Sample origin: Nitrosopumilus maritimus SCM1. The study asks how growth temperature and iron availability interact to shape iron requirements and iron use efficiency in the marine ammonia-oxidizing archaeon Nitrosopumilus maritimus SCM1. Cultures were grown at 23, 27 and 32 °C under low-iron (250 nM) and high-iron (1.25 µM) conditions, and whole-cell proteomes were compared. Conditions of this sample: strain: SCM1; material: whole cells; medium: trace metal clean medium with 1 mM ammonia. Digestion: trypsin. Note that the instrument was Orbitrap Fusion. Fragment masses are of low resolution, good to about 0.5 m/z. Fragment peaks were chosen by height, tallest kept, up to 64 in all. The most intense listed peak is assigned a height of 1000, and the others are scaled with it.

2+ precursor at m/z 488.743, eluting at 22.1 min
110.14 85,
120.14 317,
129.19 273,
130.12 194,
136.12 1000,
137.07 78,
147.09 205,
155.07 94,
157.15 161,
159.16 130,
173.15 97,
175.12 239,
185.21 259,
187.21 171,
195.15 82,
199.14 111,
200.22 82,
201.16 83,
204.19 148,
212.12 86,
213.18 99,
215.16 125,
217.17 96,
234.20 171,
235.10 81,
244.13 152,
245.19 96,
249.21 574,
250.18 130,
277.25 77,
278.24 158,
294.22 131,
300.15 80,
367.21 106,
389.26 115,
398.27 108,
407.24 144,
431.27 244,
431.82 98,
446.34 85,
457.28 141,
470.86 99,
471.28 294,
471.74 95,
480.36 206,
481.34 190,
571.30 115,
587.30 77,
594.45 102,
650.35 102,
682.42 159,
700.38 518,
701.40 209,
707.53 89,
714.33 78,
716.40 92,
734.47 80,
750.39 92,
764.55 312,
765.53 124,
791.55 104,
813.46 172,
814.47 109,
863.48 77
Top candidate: YIENYFK
Match confidence: 99%
Chemical formula: C48H65N9O13
Theoretical neutral mass: 975.4702 Da
Cleavages seen: 6 of 6
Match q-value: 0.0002
Species: Nitrosopumilus maritimus
Precursor neutral mass: 975.471 Da
Annotated peaks:
- 147.09: y_1
- 294.22: y_2
- 457.28: y_3
- 571.30: y_4
- 700.38: y_5
- 813.46: y_6
- 129.19: y_1-H2O
- 249.21: a_2
- 120.14: imm F
- 701.40: y_5 M+1
- 814.47: y_6 M+1